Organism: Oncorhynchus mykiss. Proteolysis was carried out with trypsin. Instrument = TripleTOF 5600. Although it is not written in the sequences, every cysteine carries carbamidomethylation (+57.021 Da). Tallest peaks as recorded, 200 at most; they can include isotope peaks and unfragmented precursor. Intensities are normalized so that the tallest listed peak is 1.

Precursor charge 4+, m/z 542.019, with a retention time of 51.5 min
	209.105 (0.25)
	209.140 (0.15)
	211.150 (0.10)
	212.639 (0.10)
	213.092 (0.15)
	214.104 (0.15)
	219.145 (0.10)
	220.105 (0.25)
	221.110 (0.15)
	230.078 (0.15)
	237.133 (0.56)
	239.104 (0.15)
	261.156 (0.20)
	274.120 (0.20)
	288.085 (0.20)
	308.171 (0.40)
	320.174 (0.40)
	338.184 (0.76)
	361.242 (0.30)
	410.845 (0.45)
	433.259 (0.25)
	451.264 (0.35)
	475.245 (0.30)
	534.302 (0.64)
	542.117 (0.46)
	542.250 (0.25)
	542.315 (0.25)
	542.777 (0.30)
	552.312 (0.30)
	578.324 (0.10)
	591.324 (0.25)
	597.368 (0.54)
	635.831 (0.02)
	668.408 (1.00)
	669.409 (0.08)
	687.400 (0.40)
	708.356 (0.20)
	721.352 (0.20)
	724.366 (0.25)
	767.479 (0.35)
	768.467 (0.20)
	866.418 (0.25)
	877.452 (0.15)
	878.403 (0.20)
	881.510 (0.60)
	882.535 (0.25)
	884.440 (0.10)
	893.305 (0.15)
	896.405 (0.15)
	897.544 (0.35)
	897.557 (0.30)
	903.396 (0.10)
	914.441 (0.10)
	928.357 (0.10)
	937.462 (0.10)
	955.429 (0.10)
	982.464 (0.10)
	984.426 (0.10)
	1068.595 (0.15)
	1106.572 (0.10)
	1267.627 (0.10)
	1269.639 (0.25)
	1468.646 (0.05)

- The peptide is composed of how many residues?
  Residues: 20.

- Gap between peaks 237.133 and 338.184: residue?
  Observed 101.051, residue mass 101.048, matched to threonine (T).

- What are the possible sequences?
  VHTITGDGDDSWNVAHVTLK
ID confidence: 99%

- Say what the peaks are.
  209.140 a2, 230.078 internal GDG, 237.133 b2, 308.171 internal VAH, 320.174 b3-18, 338.184 b3, 361.242 y3, 433.259 b4-18, 451.264 b4, 534.302 y9(2+), 552.312 b5, 591.324 b6-18, 597.368 y5, 668.408 y6, 669.409 y6 M+1, 721.352 y13(2+), 724.366 b7, 767.479 y7, 878.403 b9-18, 881.510 y8, 896.405 b9, 914.441 y17(2+), 1269.639 y11

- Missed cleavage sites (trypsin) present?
  Zero.

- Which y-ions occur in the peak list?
  y3, y5, y6, y7, y8, y9, y11, y13 and y17.